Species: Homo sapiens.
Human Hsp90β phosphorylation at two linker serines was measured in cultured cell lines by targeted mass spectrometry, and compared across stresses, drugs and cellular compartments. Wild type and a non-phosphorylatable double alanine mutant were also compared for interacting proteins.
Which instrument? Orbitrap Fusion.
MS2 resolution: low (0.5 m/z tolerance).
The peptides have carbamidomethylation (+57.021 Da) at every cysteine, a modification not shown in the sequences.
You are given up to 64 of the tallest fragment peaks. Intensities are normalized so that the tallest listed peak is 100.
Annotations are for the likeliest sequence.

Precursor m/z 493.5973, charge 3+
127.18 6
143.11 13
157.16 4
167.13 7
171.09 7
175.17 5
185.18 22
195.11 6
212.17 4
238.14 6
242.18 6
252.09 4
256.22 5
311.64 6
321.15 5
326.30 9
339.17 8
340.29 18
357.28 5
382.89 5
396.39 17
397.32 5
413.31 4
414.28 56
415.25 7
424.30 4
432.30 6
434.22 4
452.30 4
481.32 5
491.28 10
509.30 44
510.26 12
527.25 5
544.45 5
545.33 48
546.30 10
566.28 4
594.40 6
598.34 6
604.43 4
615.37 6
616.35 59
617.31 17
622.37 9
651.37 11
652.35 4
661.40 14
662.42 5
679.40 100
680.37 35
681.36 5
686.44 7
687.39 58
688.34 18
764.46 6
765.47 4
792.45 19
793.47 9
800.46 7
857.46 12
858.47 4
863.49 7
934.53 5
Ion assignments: [(185.18, "y1"), (256.22, "y2"), (357.28, "y3"), (414.28, "y4"), (545.33, "y5"), (616.35, "y6"), (687.39, "y7"), (800.46, "y8"), (857.46, "y9"), (195.11, "b2"), (252.09, "b3"), (339.17, "b4"), (452.30, "b5"), (509.30, "b6"), (622.37, "b7"), (679.40, "b8"), (792.45, "b9"), (863.49, "b10"), (432.30, "b10++"), (934.53, "b11"), (598.34, "y6-H2O"), (321.15, "b4-H2O"), (434.22, "b5-H2O"), (491.28, "b6-H2O"), (661.40, "b8-H2O"), (481.32, "a6"), (594.40, "a7"), (651.37, "a8"), (340.29, "b8++ or y3-NH3"), (415.25, "y4 13C"), (510.26, "b6 13C"), (546.30, "y5 13C"), (617.31, "y6 13C"), (680.37, "b8 13C"), (688.34, "y7 13C"), (793.47, "b9 13C"), (858.47, "y9 13C")]
Proposed sequence: HGGSLGLGLAAMGTAR[Label:13C(6)15N(4)]
Match confidence: 99%
Next best: none
Modified residues: a heavy SILAC label on R16
Mass error: +0.1 ppm
Share of listed intensity explained: 80%
Bond coverage: 14 of 15
Measured neutral mass: 1477.770 Da